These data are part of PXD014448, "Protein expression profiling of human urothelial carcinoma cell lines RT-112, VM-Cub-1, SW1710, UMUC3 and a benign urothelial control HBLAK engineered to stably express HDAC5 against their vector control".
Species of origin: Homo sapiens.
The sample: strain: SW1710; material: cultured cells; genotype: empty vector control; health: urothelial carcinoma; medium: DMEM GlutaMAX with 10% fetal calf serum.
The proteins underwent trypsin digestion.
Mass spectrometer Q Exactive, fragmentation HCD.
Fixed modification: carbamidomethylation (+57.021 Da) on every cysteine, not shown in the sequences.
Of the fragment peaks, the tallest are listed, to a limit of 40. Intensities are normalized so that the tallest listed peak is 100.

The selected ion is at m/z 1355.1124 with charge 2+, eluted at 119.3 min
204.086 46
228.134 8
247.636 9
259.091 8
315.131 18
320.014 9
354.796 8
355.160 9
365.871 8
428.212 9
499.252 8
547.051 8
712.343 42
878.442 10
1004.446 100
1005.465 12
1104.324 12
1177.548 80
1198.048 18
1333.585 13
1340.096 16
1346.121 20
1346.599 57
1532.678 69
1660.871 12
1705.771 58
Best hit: GQELAFPLSPDWQVDYESYTWR with a sodium ion in place of a proton (+21.982 Da); the site is not settled 40%
Measured neutral mass: 2708.210 Da
Peak annotations:
204.086 46 unknown
228.134 8 int(QV)
247.636 9 unknown
259.091 8 unknown
315.131 18 b3
320.014 9 unknown
354.796 8 unknown
355.160 9 unknown
365.871 8 unknown
428.212 9 b4
499.252 8 b5
547.051 8 unknown
712.343 42 y5
878.442 10 unknown
1004.446 100 y7
1005.465 12 unknown
1104.324 12 unknown
1177.548 80 b11
1198.048 18 y19++
1333.585 13 unknown
1340.096 16 unknown
1346.121 20 precursor-H2O++
1346.599 57 y10
1532.678 69 y11
1660.871 12 unknown
1705.771 58 b15